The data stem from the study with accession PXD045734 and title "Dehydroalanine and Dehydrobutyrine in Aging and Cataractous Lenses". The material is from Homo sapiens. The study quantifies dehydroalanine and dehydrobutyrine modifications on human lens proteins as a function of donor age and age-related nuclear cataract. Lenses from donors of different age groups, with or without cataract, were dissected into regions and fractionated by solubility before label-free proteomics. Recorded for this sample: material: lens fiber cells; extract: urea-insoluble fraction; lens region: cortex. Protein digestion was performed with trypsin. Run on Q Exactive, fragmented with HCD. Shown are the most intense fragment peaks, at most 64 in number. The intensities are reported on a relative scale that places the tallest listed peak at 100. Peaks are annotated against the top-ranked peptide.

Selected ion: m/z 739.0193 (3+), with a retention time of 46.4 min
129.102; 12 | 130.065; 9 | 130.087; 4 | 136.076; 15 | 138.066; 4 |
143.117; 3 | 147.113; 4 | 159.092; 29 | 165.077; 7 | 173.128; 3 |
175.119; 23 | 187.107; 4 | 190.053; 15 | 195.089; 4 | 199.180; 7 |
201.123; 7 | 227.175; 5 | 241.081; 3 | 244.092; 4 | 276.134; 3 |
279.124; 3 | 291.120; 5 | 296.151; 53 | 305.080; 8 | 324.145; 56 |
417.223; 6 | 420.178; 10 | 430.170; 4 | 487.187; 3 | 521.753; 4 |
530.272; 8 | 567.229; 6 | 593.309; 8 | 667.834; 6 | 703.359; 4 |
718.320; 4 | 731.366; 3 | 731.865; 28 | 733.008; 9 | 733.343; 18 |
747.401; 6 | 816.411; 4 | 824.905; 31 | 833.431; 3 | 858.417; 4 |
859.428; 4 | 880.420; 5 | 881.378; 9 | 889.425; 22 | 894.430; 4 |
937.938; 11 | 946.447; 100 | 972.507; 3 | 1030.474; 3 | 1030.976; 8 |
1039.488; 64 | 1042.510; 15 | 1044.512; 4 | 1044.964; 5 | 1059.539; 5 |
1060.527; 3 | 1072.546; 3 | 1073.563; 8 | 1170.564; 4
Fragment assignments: 946.447 [y15++], 1039.488 [y16++], 324.145 [b2], 296.151 [a2], 824.905 [y13++], 159.092 [imm. W], 731.865 [y12++], 175.119 [y1], 889.425 [y14++], 733.343 [parent-NH3+++], 1042.510 [y8-NH3], 937.938 [y15-NH3++], 420.178 [b3-H2O], 733.008 [parent-H2O+++], 1030.976 [y16-NH3++], 530.272 [y8++], 567.229 [b4], 667.834 [y10++], 1059.539 [y8], 880.420 [y14-H2O++], 430.170 [int. WNE], 1170.564 [y9-NH3], 703.359 [y11++], 521.753 [y8-NH3++], 816.411 [y6-H2O], 244.092 [int. NE], 276.134 [int. FQ], 1030.474 [y16-H2O++]
What it could be:
- HWNEWGAFQPQM[+15.9949]QS[+27.9949]LRR (prob. 0.75)
- HWNEWGAFQP[+15.9949]QMQS[+27.9949]LRR (prob. 0.10)
Too few site-determining ions to place the modification firmly.